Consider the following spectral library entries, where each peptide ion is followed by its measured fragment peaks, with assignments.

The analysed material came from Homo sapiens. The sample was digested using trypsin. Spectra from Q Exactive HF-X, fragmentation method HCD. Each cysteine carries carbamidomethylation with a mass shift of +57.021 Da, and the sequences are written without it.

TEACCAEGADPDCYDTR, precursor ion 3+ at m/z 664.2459
{926.3671, 100} y7; {276.1666, 83} y2; {463.6868, 57} y7++
{714.2888, 41} y5; {136.0757, 41} imm(Y); {829.3126, 40} y6
{213.0869, 20} b2-H2O; {231.0976, 18} b2; {554.2535, 15} y4
{544.7512, 15}; {175.1185, 15} y1; {604.3160, 14}
{244.0925, 14} int GAD; {185.0918, 13}; {1041.3956, 13} y8
{129.0657, 13} int GA; {641.3387, 12}; {641.7951, 12}
{182.0809, 12}; {624.2731, 11}; {651.2068, 11} int PDCYD
{615.2723, 11}; {203.1022, 11} a2; {391.1913, 10} y3
{102.0551, 9} imm(E); {392.1038, 9} int ACC; {187.0709, 9} int EG
{462.1644, 9} b4; {904.3777, 9}; {301.6130, 9}
{302.1335, 9} b3; {521.2053, 9} y8++; {632.7907, 8}
{129.1020, 8}; {133.0432, 8} imm(C(cam)); {239.1136, 8}
{823.3869, 8}; {531.1826, 8}; {622.1897, 8} b5
{352.1967, 7}; {693.2318, 7} b6; {301.0953, 7}
{159.0914, 7}; {361.1142, 7} int EAC; {101.0711, 7} int GA-CO
{214.2115, 7}; {355.1217, 7}; {617.7837, 7}
{479.1931, 6}; {302.4261, 6}; {452.6938, 6}
{120.0807, 6}; {347.1201, 6}; {675.2206, 6} b6-H2O
{116.0169, 6}; {1027.5280, 6}; {418.1342, 6}
{861.2868, 6} b8-H2O; {879.2871, 6} b8; {373.1212, 5}
{423.2317, 5}; {321.0674, 5} int CC; {195.0880, 5}
{814.3727, 5}
P(correct): 99%

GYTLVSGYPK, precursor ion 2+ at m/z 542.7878
{244.1656, 100} y2; {187.1441, 98}; {435.2056, 95}
{193.0972, 92} a2; {650.3514, 65} y6; {869.4039, 64}
{772.3517, 60}; {233.1282, 59}; {136.0757, 58} imm(Y)
{609.2874, 54}; {215.1391, 54}; {551.2817, 51} y5
{142.1227, 37}; {294.1802, 37}; {864.4839, 36} y8
{129.1022, 34} y1-H2O; {221.0919, 31} b2; {322.1401, 31} b3
{147.1127, 30} y1; {304.1294, 28} b3-H2O; {261.1221, 27}
{763.4330, 24} y7; {576.2296, 24}; {389.2177, 19} y3-H2O
{447.1864, 19}; {417.2154, 16} b4-H2O; {152.1071, 15}
{169.1335, 15}; {110.0711, 13}; {226.1542, 12} y2-H2O
{125.1071, 12}; {423.2224, 11}; {538.2508, 11}
{130.0864, 11} y1-NH3; {666.4009, 11}; {405.2098, 10}
{316.1135, 9}; {464.2471, 9} y4; {332.1586, 8}
{197.1279, 8}; {723.2955, 7}; {595.3627, 7}
{120.0810, 7}; {548.2361, 7}; {407.2288, 7} y3
{533.7755, 7}; {187.0715, 6}; {695.3035, 6}
{480.7221, 6}; {823.3846, 6}; {402.2339, 6}
{874.4545, 6}; {187.1255, 6}; {294.1448, 5} a3
{350.1362, 5}; {593.3326, 5}; {482.2806, 5}
{215.0659, 5}; {175.1189, 5}; {233.1023, 5}
{101.0710, 5}; {276.1692, 5}; {851.3868, 5}
{276.1354, 5}
P(correct): 99%